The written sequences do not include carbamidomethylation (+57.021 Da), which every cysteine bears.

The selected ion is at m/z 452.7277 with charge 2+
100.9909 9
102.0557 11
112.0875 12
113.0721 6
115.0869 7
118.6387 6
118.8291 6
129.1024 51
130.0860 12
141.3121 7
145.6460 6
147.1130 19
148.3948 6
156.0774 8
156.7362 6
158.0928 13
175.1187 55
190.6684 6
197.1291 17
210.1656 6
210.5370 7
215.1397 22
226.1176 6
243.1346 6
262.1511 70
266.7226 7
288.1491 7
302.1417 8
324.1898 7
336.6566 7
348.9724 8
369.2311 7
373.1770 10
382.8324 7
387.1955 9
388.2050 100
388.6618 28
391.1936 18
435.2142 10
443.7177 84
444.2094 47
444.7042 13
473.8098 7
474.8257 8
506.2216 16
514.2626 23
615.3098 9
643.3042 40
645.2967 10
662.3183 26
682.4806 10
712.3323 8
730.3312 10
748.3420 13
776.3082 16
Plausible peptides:
1. ELRDESR 0.99
Mods: none | Elemental formula: C35H61N13O15 | Calculated mass: 903.4410 Da | Precursor error: -0.2 ppm | Intensity explained: 61% | Bonds covered: 6 of 6 | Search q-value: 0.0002 | Protein: BZIP domain-containing protein (AXG93_942s1220, A0A176WBM1) | Species: Marchantia polymorpha
What each peak is:
- y6++, 388.2050
- prec-H2O++, 443.7177
- y2+, 262.1511
- y1+, 175.1187
- prec-NH3++, 444.2094
- b5+, 643.3042
- y5+, 662.3183
- b4+, 514.2626
- a2+, 215.1397
- y3+, 391.1936
- y4+, 506.2216
- y1-NH3+, 158.0928
- imm(R-NH3), 112.0875
- a1+, 102.0557
- b6+, 730.3312
- y5-NH3+, 645.2967
- a5+, 615.3098
- b6-H2O+, 712.3323
- b2+, 243.1346

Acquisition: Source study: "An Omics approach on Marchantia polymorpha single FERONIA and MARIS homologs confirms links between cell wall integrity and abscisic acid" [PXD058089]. Sample source (organism): Marchantia polymorpha. Recorded for this sample: run type: fraction series; material: thallus with rhizoids; pooled conditions: Tak-1, Tak-2, Mpfer-1, Mpmri-1; extract: strong cation exchange fractionation; fraction: SCX fraction 7. Proteolysis: trypsin. How were the spectra acquired? On Q Exactive Plus, using HCD.